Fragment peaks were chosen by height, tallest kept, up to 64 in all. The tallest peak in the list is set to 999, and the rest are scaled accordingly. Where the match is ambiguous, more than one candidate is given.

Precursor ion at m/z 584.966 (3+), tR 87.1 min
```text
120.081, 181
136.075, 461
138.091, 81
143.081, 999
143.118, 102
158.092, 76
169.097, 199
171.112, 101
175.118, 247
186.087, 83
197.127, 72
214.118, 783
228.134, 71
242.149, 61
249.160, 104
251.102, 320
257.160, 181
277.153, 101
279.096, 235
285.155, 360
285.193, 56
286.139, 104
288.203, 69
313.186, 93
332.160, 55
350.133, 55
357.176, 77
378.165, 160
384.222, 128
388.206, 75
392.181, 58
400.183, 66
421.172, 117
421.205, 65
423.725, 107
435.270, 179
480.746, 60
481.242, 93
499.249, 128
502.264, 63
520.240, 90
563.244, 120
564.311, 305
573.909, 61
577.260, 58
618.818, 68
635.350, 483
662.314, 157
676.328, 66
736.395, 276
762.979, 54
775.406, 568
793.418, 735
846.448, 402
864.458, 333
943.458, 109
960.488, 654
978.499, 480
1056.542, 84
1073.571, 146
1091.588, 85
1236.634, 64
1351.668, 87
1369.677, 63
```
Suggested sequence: AAAAVDYLNAGTAEFLR
ID confidence: secure, 99%
Competing matches: none
Modifications: none
Chemical formula: C78H121N21O25
Theoretical neutral mass: 1751.8842 Da
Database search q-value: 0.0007
Source protein: Acetyl-CoA/propionyl-CoA carboxylase, biotin carboxylation subunit (accC, A0A060HJZ9)
Residues: 265-281
Species: Nitrososphaera viennensis
Fragment ions:
175.118	y1
288.203	y2
435.270	y3
564.311	y4
635.350	y5
736.395	y6
793.418	y7
864.458	y8
978.499	y9
1091.588	y10
1369.677	y12
143.081	b2
214.118	b3
285.155	b4
384.222	b5
499.249	b6
662.314	b7
158.092	y1-NH3
388.206	y7-H2O²⁺
846.448	y8-H2O
423.725	y8-H2O²⁺
480.746	y9-H2O²⁺
1073.571	y10-H2O
1236.634	y11-H2O
618.818	y11-H2O²⁺
1351.668	y12-H2O
676.328	y12-H2O²⁺
481.242	b6-H2O
943.458	b10-NH3
257.160	a4
143.118	int. AV-CO
171.112	int. AV
186.087	int. NA
228.134	int. LN
242.149	int. AAV
249.160	int. YL-CO
251.102	int. DY-CO
277.153	int. YL
279.096	int. DY
286.139	int. AVD
313.186	int. AAAV
357.176	int. AAVD
378.165	int. VDY
392.181	int. DYL
120.081	immonium F
136.075	immonium Y

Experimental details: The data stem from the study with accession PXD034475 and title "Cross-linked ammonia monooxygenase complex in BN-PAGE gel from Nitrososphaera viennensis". In terms of species, the sample is from Nitrososphaera viennensis EN76. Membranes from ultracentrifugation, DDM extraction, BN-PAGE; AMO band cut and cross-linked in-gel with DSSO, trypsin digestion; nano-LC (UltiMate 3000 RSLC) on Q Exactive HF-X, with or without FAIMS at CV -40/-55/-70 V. Digestion of the proteins employed trypsin. Ions fragmented via HCD.